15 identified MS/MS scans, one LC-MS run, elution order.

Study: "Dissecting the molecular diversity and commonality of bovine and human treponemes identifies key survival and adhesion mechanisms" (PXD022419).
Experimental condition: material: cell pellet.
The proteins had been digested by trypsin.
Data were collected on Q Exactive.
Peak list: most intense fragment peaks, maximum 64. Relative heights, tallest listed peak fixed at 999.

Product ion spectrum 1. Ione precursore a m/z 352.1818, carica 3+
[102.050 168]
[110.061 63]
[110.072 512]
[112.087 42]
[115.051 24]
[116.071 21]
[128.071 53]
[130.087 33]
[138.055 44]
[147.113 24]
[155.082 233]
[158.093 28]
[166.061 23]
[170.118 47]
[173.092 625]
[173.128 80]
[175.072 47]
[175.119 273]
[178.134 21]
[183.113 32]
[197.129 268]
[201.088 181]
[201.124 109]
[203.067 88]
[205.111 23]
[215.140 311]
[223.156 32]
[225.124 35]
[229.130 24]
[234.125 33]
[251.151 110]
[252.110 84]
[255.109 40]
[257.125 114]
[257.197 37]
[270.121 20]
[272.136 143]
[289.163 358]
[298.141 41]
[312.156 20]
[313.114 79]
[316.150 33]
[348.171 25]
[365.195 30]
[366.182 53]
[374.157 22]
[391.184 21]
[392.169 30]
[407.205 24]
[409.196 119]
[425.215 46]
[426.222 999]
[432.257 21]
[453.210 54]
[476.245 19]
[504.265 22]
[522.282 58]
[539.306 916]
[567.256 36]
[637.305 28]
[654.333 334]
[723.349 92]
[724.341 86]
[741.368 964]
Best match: AEISDLHNR
Chance of being right: 99%
Next best: none found
PTMs: none
Monoisotopic mass: 1053.5203 Da
Error: +3.1 ppm
Measured neutral mass: 1053.524 Da
Explained peaks:
| m/z | ion |
|---|---|
| 426.22 | y3 |
| 741.37 | y6 |
| 539.31 | y4 |
| 173.09 | a2 |
| 110.07 | immonium H |
| 289.16 | y2 |
| 654.33 | y5 |
| 175.12 | y1 |
| 201.09 | b2 |
| 272.14 | y2-NH3 |
| 409.20 | y3-NH3 |
| 251.15 | LH internal |
| 201.12 | IS internal |
| 723.35 | y6-H2O |
| 203.07 | SD internal |
| 724.34 | y6-NH3 |
| 252.11 | HN internal |
| 173.13 | IS-CO internal |
| 522.28 | y4-NH3 |
| 453.21 | SDLH internal |
| 175.07 | SD-CO internal |
| 112.09 | immonium R-NH3 |
| 298.14 | ISD-H2O internal |
| 316.15 | ISD internal |
| 183.11 | IS-H2O internal |
| 223.16 | LH-CO internal |
| 365.20 | LHN internal |
| 637.31 | y5-NH3 |
| 158.09 | y1-NH3 |

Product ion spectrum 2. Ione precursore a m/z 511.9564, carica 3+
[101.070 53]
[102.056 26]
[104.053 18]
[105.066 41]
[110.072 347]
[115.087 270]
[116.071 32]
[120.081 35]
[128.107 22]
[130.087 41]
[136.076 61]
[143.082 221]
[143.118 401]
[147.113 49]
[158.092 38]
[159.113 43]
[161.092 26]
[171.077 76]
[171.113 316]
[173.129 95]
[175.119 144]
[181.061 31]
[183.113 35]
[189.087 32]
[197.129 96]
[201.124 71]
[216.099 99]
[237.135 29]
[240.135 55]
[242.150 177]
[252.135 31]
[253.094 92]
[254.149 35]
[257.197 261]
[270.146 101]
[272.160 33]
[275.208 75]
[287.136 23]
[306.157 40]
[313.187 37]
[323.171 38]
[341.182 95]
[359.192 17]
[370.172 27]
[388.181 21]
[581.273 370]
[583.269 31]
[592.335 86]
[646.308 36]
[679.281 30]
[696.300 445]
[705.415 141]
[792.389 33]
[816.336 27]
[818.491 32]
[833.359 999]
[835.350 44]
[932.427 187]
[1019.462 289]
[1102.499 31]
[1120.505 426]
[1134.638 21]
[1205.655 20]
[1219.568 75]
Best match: ISQATNTIISTEKK
Chance of being right: 90%
Next best: none found
PTMs: none
Monoisotopic mass: 1532.8410 Da
Error: +4.2 ppm
Measured neutral mass: 1532.847 Da
Explained peaks:
| m/z | ion |
|---|---|
| 257.20 | y2-H2O |
| 705.42 | y6 |
| 173.13 | a2 |
| 592.34 | y5 |
| 275.21 | y2 |
| 201.12 | b2 |
| 101.07 | immonium Q |
| 147.11 | y1 |
| 130.09 | y1-NH3 |
| 183.11 | b2-H2O |
| 818.49 | y7 |
| 102.06 | immonium E |
| 1134.64 | y10 |
| 1205.66 | y11 |
Apparently also in the isolation window: AAVAVTSVHDSSTMR [z=3] - b2 143.08, y1 175.12, b3 242.15, y2 306.16, b4 313.19, y5 581.27, y6 696.30, y7 833.36, y8 932.43, y9 1019.46, y10 1120.51, y11 1219.57

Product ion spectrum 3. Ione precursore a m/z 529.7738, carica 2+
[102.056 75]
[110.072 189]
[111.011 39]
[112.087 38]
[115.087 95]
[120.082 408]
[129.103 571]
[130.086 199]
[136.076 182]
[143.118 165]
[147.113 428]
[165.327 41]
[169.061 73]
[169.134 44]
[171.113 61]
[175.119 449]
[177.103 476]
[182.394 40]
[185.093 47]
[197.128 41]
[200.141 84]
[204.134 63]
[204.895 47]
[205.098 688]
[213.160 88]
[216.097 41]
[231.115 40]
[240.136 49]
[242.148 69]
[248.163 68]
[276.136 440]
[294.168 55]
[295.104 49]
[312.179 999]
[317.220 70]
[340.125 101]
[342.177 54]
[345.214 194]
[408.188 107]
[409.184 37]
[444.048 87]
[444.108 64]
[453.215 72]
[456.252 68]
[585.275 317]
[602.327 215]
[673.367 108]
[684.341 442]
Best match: GFAVVASDHR
Chance of being right: 98%
Next best: none found
PTMs: none
Monoisotopic mass: 1057.5305 Da
Error: +2.4 ppm
Measured neutral mass: 1057.533 Da
Explained peaks:
| m/z | ion |
|---|---|
| 312.18 | y2 |
| 205.10 | b2 |
| 177.10 | a2 |
| 175.12 | y1 |
| 684.34 | y6 |
| 276.14 | b3 |
| 120.08 | immonium F |
| 585.28 | y5 |
| 110.07 | immonium H |
| 143.12 | AV-CO internal |
| 340.13 | SDH internal |
| 171.11 | AV internal |
| 294.17 | y2-H2O |
| 112.09 | immonium R-NH3 |

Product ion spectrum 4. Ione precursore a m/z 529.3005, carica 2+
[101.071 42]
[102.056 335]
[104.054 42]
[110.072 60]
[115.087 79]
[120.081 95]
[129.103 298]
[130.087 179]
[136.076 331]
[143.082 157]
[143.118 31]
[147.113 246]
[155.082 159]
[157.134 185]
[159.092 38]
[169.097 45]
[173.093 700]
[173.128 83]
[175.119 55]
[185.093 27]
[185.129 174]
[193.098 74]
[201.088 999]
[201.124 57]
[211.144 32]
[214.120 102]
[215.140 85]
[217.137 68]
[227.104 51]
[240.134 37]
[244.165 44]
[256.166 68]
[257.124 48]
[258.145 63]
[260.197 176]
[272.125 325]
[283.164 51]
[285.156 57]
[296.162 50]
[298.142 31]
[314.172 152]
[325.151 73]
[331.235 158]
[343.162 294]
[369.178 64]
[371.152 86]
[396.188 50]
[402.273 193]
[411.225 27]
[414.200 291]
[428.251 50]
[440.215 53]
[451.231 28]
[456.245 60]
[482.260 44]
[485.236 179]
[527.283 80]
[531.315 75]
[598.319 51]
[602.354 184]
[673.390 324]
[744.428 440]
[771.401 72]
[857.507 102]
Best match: AEIAAAEAALK
Chance of being right: 99%
Next best: none found
PTMs: none
Monoisotopic mass: 1056.5815 Da
Error: +4.7 ppm
Measured neutral mass: 1056.586 Da
Explained peaks:
| m/z | ion |
|---|---|
| 201.09 | b2 |
| 173.09 | a2 |
| 744.43 | y8 |
| 102.06 | immonium E |
| 272.13 | AAE internal |
| 673.39 | y7 |
| 129.10 | y1-H2O |
| 343.16 | AAAE internal |
| 147.11 | y1 |
| 402.27 | y4 |
| 157.13 | IA-CO internal |
| 602.35 | y6 |
| 130.09 | y1-NH3 |
| 260.20 | y2 |
| 185.13 | IA internal |
| 331.24 | y3 |
| 143.08 | AA internal |
| 314.17 | b3 |
| 857.51 | y9 |
| 214.12 | AAA internal |
| 527.28 | b6 |
| 115.09 | AA-CO internal |
| 531.32 | y5 |
| 256.17 | IAA internal |
| 456.25 | b5 |
| 428.25 | a5 |
| 296.16 | b3-H2O |

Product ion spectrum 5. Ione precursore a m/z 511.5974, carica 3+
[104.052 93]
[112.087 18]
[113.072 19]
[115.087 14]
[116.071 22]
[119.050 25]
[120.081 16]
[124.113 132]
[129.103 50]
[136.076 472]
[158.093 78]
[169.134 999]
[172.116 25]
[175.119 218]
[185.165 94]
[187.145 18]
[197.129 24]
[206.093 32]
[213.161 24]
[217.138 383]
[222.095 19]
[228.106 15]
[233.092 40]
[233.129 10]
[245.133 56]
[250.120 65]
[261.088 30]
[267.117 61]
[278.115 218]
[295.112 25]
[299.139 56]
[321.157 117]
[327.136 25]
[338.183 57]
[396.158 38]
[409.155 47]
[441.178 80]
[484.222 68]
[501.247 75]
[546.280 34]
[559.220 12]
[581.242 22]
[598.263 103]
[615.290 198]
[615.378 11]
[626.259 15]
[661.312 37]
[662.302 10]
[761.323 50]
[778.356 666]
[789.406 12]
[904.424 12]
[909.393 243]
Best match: LVLTSDDKDNWAR
Chance of being right: 90%
Next best: none found
PTMs: none
Monoisotopic mass: 1531.7631 Da
Error: +4.8 ppm
Measured neutral mass: 1531.770 Da
Explained peaks:
| m/z | ion |
|---|---|
| 175.12 | y1 |
| 185.17 | a2 |
| 158.09 | y1-NH3 |
| 661.31 | y5 |
| 546.28 | y4 |
| 213.16 | b2 |
| 112.09 | immonium R-NH3 |
| 789.41 | y6 |
| 904.42 | y7 |
Apparently also in the isolation window: LMYNYYR [z=2] - b2 245.13, y2 338.18, y3 501.25, y4 615.29, y5 778.36, y6 909.39

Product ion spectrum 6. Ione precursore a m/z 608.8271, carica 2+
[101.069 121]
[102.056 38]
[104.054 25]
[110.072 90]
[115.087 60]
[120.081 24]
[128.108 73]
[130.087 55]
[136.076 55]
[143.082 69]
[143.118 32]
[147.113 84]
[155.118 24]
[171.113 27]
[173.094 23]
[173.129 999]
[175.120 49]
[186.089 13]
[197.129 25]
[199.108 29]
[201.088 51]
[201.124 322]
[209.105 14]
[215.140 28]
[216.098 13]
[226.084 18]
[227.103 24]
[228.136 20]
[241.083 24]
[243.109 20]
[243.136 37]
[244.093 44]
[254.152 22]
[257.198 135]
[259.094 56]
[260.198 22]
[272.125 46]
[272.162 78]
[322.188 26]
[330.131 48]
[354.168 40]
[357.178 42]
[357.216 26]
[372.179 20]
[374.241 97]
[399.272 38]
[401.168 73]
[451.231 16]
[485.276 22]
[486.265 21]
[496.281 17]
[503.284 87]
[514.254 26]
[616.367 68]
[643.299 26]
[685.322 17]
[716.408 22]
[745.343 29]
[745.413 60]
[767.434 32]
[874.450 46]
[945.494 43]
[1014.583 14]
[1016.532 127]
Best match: TVAAEEIENIK
Chance of being right: 99%
Next best: none found
PTMs: none
Monoisotopic mass: 1215.6347 Da
Error: +4.1 ppm
Measured neutral mass: 1215.640 Da
Explained peaks:
| m/z | ion |
|---|---|
| 173.13 | a2 |
| 201.12 | b2 |
| 1016.53 | y9 |
| 374.24 | y3 |
| 503.28 | y4 |
| 147.11 | y1 |
| 272.16 | b3 |
| 401.17 | AAEE internal |
| 143.08 | AA internal |
| 616.37 | y5 |
| 745.41 | y6 |
| 115.09 | AA-CO internal |
| 259.09 | EE internal |
| 130.09 | y1-NH3 |
| 201.09 | AE internal |
| 330.13 | AEE internal |
| 272.13 | AAE internal |
| 874.45 | y7 |
| 244.09 | EN internal |
| 945.49 | y8 |
| 357.18 | IEN internal |
| 354.17 | EEI-H2O internal |
| 102.06 | immonium E |
| 243.14 | EI internal |
| 143.12 | VA-CO internal |
| 215.14 | EI-CO internal |
| 171.11 | VA internal |
| 357.22 | y3-NH3 |
| 241.08 | EE-H2O internal |
| 173.09 | AE-CO internal |
| 260.20 | y2 |
| 254.15 | b3-H2O |
| 485.28 | y4-H2O |
| 372.18 | EEI internal |
| 228.14 | NI internal |
| 226.08 | EN-H2O internal |
| 216.10 | EN-CO internal |

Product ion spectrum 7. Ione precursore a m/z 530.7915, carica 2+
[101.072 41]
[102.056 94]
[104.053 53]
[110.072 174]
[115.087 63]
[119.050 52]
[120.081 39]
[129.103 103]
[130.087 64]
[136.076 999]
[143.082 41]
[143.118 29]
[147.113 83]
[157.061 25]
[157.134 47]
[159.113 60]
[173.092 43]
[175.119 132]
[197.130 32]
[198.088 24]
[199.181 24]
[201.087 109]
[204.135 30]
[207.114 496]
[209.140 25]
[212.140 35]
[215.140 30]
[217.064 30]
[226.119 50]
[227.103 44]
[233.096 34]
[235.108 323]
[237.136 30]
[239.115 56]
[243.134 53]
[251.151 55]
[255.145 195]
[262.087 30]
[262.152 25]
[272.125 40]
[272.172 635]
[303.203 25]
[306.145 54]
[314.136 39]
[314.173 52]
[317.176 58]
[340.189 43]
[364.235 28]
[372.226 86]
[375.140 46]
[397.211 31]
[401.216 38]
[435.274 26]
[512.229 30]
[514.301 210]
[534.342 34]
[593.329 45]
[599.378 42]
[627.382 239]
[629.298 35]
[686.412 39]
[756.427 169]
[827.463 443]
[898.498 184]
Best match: M[+15.9949]NISPELLK
Chance of being right: 90%
Next best: none found
PTMs: oxidation on M1
Monoisotopic mass: 1059.5634 Da
Error: +4.7 ppm
Measured neutral mass: 1059.568 Da
Explained peaks:
| m/z | ion |
|---|---|
| 129.10 | y1-H2O |
| 102.06 | immonium E |
| 147.11 | y1 |
| 130.09 | y1-NH3 |
| 104.05 | immonium M |
| 599.38 | y5 |
| 686.41 | y6 |
| 262.09 | b2 |
| 198.09 | b2-CH4SO |
Apparently also in the isolation window: YAAEILEPR [z=2] - y1 175.12, b2 235.11, y2 272.17, b3 306.15, y3 401.22, y4 514.30, y5 627.38, y6 756.43, y7 827.46, y8 898.50

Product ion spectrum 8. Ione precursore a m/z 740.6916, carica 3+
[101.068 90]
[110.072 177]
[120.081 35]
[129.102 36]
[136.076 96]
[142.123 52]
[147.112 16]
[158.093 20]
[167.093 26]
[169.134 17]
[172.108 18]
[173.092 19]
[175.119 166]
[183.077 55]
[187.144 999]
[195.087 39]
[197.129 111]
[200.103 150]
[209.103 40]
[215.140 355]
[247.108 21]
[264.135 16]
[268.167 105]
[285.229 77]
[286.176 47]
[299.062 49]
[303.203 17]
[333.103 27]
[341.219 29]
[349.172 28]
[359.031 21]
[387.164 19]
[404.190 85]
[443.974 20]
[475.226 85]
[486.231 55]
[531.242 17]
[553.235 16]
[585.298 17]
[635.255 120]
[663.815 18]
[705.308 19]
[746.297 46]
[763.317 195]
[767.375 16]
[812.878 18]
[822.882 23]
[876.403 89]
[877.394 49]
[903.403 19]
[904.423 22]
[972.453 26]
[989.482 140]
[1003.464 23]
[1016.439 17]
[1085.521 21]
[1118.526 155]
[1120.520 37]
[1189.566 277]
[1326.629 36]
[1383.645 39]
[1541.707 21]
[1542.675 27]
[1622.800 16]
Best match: LTAVQAGSDEYISHYVHSDK
Chance of being right: 90%
Next best: none found
PTMs: none
Monoisotopic mass: 2219.0495 Da
Error: +1.6 ppm
Measured neutral mass: 2219.053 Da
Explained peaks:
| m/z | ion |
|---|---|
| 187.14 | a2 |
| 215.14 | b2 |
| 110.07 | immonium H |
| 200.10 | QA internal |
| 197.13 | b2-H2O |
| 268.17 | b3-H2O |
| 136.08 | immonium Y |
| 486.23 | y4 |
| 286.18 | b3 |
| 129.10 | y1-H2O |
| 349.17 | y3 |
| 972.45 | b10 |
| 1003.46 | y18++ |
| 173.09 | TA internal |
| 172.11 | QA-CO internal |
| 585.30 | y5 |
| 147.11 | y1 |
Apparently also in the isolation window: TLAQYTGTGHAELIQC[+57.0215]AGGDR [z=3] - y1 175.12, y4 404.19, y5 475.23, y6 635.26, y7 763.32, y8 876.40, y9 989.48, y10 1118.53, y11 1189.57, y13 1383.65, y15 1541.71

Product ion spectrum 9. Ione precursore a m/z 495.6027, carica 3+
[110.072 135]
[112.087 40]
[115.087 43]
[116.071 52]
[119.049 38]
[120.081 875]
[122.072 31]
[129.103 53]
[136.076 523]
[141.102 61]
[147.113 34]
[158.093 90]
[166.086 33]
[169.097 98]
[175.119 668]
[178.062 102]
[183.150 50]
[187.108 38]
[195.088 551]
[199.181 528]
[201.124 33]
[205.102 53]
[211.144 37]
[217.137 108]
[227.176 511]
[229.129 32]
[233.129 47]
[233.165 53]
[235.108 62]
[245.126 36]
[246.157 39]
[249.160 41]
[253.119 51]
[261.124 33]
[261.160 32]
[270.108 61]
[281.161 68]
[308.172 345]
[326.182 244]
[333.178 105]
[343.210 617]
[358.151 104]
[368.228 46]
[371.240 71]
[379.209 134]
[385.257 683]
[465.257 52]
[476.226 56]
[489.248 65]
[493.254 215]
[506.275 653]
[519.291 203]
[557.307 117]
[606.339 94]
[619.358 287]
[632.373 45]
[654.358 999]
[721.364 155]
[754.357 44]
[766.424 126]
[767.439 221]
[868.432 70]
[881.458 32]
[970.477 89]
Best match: GHYPAIDVLGSISR
Chance of being right: 90%
Next best: none found
PTMs: none
Monoisotopic mass: 1483.7783 Da
Error: +5.3 ppm
Measured neutral mass: 1483.786 Da
Explained peaks:
| m/z | ion |
|---|---|
| 175.12 | y1 |
| 195.09 | b2 |
| 136.08 | immonium Y |
| 519.29 | y5 |
| 110.07 | immonium H |
| 358.15 | b3 |
| 158.09 | y1-NH3 |
| 632.37 | y6 |
| 754.36 | b7 |
| 112.09 | immonium R-NH3 |
| 245.13 | y2-NH3 |
Apparently also in the isolation window: GHLANIDFLYPAR [z=3] - y2 246.16, b3 308.17, y3 343.21, b4 379.21, b5 493.25, y4 506.28, b6 606.34, y5 619.36, b7 721.36, y6 766.42, b8 868.43, y7 881.46

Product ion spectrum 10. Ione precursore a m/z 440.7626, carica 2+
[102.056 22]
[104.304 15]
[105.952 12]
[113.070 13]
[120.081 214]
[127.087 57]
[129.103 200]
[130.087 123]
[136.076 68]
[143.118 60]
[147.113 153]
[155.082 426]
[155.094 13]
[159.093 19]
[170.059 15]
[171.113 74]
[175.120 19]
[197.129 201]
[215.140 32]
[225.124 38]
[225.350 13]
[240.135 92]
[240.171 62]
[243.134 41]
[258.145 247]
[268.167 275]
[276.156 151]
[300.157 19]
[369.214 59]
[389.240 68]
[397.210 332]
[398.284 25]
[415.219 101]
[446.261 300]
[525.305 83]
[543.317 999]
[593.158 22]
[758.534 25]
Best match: [-17.0265]-QLIPGLEK
Chance of being right: 99%
Next best: none found
PTMs: cyclisation to pyroglutamate on the N-terminus
Monoisotopic mass: 879.5066 Da
Error: +4.6 ppm
Measured neutral mass: 879.511 Da
Explained peaks:
| m/z | ion |
|---|---|
| 543.32 | y5 |
| 155.08 | PG internal |
| 397.21 | PGLE internal |
| 446.26 | y4 |
| 268.17 | IPG internal |
| 258.15 | y2-H2O |
| 197.13 | a2 |
| 129.10 | y1-H2O |
| 147.11 | y1 |
| 276.16 | y2 |
| 130.09 | y1-NH3 |
| 525.31 | y5-H2O |
| 171.11 | GL internal |
| 389.24 | y3 |
| 143.12 | GL-CO internal |
| 127.09 | PG-CO internal |
| 243.13 | LE internal |
| 225.12 | b2 |
| 215.14 | LE-CO internal |
| 102.06 | immonium E |
| 300.16 | GLE internal |

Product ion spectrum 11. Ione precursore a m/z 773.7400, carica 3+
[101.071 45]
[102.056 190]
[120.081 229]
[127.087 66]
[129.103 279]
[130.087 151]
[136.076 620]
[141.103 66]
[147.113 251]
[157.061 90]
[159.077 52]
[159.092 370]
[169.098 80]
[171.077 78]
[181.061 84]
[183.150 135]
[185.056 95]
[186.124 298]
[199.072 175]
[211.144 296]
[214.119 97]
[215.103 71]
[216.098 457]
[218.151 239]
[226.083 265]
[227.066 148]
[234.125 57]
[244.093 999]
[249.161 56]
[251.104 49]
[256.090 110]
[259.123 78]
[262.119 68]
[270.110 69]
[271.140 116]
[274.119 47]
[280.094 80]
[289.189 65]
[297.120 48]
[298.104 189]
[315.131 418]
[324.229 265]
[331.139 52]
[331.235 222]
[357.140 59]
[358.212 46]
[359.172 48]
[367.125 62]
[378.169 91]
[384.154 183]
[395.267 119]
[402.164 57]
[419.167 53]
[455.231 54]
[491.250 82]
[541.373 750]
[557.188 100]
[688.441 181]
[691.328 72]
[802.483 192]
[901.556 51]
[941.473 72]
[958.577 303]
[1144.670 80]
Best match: NVFFGIRPEDLQLVAESDAAK
Chance of being right: 90%
Next best: none found
PTMs: none
Monoisotopic mass: 2318.1907 Da
Error: +3.2 ppm
Measured neutral mass: 2318.198 Da
Explained peaks:
| m/z | ion |
|---|---|
| 186.12 | a2 |
| 129.10 | y1-H2O |
| 147.11 | y1 |
| 218.15 | y2 |
| 120.08 | immonium F |
| 102.06 | immonium E |
| 130.09 | y1-NH3 |
| 214.12 | b2 |
| 491.25 | y5 |
| 691.33 | y7 |
| 289.19 | y3 |
| 101.07 | immonium Q |
Apparently also in the isolation window: NEASWGVNFPLLAK [z=2] - b2 244.09, b3 315.13, y3 331.24, b4 402.16, y5 541.37, y6 688.44, y7 802.48, y8 901.56, y9 958.58

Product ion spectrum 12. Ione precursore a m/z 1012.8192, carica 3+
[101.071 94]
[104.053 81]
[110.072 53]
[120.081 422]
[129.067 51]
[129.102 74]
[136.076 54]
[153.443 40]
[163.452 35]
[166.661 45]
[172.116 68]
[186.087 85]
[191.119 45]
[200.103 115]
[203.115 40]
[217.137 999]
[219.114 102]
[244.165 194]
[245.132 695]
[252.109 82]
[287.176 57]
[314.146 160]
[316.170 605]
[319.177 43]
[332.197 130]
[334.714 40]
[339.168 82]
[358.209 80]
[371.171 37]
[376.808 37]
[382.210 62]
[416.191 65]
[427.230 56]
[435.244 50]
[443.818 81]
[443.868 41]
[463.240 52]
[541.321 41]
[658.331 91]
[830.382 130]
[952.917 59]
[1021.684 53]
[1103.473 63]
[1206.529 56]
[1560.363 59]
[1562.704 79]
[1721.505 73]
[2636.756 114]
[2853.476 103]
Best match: MIAFIGGAQIDPFGNVNSTC[+57.0215]IGDYHNPK
Chance of being right: 90%
Next best: none found
PTMs: carbamidomethylation on C20
Monoisotopic mass: 3035.4270 Da
Error: +2.9 ppm
Measured neutral mass: 3035.436 Da
Explained peaks:
| m/z | ion |
|---|---|
| 217.14 | a2 |
| 245.13 | b2 |
| 316.17 | b3 |
| 120.08 | immonium F |
| 244.17 | y2 |
| 314.15 | GGAQ internal |
| 830.38 | y7 |
| 332.20 | IAF internal |
| 200.10 | AQ internal |
| 219.11 | AF internal |
| 101.07 | immonium Q |
| 658.33 | y5 |
| 186.09 | GGA internal |
| 252.11 | HN internal |
| 104.05 | immonium M |
| 358.21 | y3 |
| 129.10 | y1-H2O |
| 416.19 | PFGN internal |
| 136.08 | immonium Y |
| 110.07 | immonium H |
| 463.24 | b4 |
| 129.07 | GA internal |
| 435.24 | a4 |
| 191.12 | AF-CO internal |

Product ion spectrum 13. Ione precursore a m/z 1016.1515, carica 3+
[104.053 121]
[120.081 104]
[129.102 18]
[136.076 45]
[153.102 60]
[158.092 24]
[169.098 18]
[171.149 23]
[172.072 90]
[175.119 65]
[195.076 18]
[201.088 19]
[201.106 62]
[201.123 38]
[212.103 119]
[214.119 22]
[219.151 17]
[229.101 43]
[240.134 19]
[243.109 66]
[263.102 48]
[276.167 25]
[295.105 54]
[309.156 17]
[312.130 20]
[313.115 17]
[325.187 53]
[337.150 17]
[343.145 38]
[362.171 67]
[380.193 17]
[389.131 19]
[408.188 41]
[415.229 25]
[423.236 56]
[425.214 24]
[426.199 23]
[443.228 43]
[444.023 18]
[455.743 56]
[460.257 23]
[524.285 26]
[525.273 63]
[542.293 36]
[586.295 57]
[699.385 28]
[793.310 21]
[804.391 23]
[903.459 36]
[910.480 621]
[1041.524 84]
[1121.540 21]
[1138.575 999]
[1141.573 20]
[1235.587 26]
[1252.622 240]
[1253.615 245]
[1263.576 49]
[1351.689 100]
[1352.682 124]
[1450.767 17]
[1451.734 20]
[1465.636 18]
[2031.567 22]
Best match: GNASLVDFVADSDSSMVVNPMPNLYFTR
Chance of being right: 99%
Next best: none found
PTMs: none
Monoisotopic mass: 3045.4212 Da
Error: +3.8 ppm
Measured neutral mass: 3045.433 Da
Explained peaks:
| m/z | ion |
|---|---|
| 1138.58 | y9 |
| 910.48 | y7 |
| 1253.62 | y10 isotope |
| 1252.62 | y10 |
| 1352.68 | y11 isotope |
| 104.05 | immonium M |
| 212.10 | NP internal |
| 120.08 | immonium F |
| 1351.69 | y11 |
| 172.07 | b2 |
| 1041.52 | y8 |
| 362.17 | VDF internal |
| 243.11 | b3 |
| 175.12 | y1 |
| 525.27 | b6-NH3 |
| 201.11 | PM-CO internal |
| 586.30 | y4 |
| 455.74 | y7++ |
| 423.24 | y3 |
| 325.19 | PNL internal |
| 263.10 | DF internal |
| 136.08 | immonium Y |
| 229.10 | PM internal |
| 443.23 | b5 |
| 201.12 | SL internal |
| 343.15 | NPM internal |
| 542.29 | b6 |
| 903.46 | b9 |
| 699.39 | y5 |
| 1235.59 | y10-NH3 |
| 524.29 | b6-H2O |
| 415.23 | a5 |
| 276.17 | y2 |
| 158.09 | y1-NH3 |
| 425.21 | b5-H2O |
| 804.39 | b8 |
| 426.20 | b5-NH3 |
| 214.12 | VN internal |
| 1121.54 | y9-NH3 |
| 312.13 | b4-H2O |
| 389.13 | ADSD internal |
| 1465.64 | b15 |
| 1450.77 | y12 |
| 313.12 | b4-NH3 |

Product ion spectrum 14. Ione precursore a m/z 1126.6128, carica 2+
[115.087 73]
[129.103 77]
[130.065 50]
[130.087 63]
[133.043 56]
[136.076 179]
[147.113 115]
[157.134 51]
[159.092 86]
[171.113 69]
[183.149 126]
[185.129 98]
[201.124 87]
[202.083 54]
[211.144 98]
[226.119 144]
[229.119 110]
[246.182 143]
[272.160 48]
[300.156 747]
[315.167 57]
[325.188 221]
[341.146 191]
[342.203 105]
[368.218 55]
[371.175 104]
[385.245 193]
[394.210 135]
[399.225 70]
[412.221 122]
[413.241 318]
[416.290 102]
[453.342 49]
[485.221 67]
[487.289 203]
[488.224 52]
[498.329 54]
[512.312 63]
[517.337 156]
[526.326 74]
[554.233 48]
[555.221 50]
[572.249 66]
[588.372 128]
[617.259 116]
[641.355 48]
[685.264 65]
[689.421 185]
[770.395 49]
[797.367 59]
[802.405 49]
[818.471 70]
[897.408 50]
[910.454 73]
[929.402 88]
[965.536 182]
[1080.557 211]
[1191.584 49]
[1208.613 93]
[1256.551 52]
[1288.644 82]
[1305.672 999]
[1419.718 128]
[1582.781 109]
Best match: GLEVLIMPDEIDDIVIPSVGK
Chance of being right: 90%
Next best: none found
PTMs: none
Monoisotopic mass: 2251.2021 Da
Error: +4.0 ppm
Measured neutral mass: 2251.211 Da
Explained peaks:
| m/z | ion |
|---|---|
| 300.16 | b3 |
| 487.29 | y5 |
| 147.11 | y1 |
| 129.10 | y1-H2O |
| 399.23 | b4 |
| 171.11 | b2 |
| 512.31 | b5 |
| 130.09 | y1-NH3 |
| 272.16 | a3 |
Apparently also in the isolation window: IADLIDEGTWC[+57.0215]PLNSLYNPQDFETATGIVK [z=3] - b2 185.13, y2 246.18, b4 413.24, y4 416.29, y5 517.34, b5 526.33, y6 588.37, b6 641.36, y7 689.42, b7 770.40, y9 965.54, y10 1080.56, y11 1208.61, y12 1305.67, y13 1419.72, y14 1582.78

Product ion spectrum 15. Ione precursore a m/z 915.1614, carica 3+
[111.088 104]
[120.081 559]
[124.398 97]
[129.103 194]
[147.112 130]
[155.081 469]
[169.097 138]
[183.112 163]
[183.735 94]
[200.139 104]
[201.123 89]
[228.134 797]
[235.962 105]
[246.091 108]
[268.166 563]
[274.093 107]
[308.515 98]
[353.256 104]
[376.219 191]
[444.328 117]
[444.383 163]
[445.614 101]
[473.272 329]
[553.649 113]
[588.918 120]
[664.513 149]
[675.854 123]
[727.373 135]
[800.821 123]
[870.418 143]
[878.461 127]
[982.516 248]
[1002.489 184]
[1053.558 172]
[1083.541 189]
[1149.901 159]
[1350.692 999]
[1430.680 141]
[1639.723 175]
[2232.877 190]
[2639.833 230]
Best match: INPAKLESELNAIPGIIENGFFTQK
Chance of being right: 90%
Next best: none found
PTMs: none
Monoisotopic mass: 2742.4592 Da
Error: +1.1 ppm
Measured neutral mass: 2742.462 Da
Explained peaks:
| m/z | ion |
|---|---|
| 1350.69 | y12 |
| 228.13 | b2 |
| 268.17 | IPG internal |
| 120.08 | immonium F |
| 155.08 | PG internal |
| 982.52 | b9 |
| 129.10 | y1-H2O |
| 376.22 | y3 |
| 1083.54 | y9 |
| 169.10 | PA internal |
| 727.37 | y6 |
| 147.11 | y1 |
| 675.85 | y12++ |
| 200.14 | a2 |